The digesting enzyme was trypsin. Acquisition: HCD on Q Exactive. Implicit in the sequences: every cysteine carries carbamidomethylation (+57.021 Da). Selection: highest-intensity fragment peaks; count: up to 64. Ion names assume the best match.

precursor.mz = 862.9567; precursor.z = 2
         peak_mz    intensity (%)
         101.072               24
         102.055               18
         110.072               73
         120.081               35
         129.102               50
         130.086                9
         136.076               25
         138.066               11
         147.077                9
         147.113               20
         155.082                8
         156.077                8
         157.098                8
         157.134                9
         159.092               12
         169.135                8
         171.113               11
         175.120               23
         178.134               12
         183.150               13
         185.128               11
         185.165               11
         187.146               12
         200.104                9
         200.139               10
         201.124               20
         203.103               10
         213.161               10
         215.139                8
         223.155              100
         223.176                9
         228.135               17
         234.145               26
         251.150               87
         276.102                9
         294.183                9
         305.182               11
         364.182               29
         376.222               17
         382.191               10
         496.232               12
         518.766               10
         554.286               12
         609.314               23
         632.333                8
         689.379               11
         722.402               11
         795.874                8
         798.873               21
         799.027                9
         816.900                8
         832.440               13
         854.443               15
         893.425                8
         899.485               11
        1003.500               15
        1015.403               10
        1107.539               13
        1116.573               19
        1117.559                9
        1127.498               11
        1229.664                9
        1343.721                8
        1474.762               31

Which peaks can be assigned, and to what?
{"223.155": "a2", "251.150": "b2", "110.072": "imm. H", "129.102": "y1-H2O", "1474.762": "y14", "364.182": "b3-H2O", "234.145": "y2", "609.314": "b5", "147.113": "y1", "1116.573": "y11", "102.055": "imm. E", "228.135": "internal NL", "376.222": "y4", "1003.500": "y10", "854.443": "precursor-NH3^2+", "496.232": "b4", "554.286": "b10^2+", "689.379": "y7", "722.402": "b6", "185.128": "internal AL", "305.182": "y3", "382.191": "b3", "200.139": "internal NL-CO", "518.766": "b9^2+", "1229.664": "y12", "157.134": "internal AL-CO", "130.086": "y1-NH3", "1343.721": "y13"}

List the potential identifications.
HIMNLLNAEALEAASK (prob. 99%)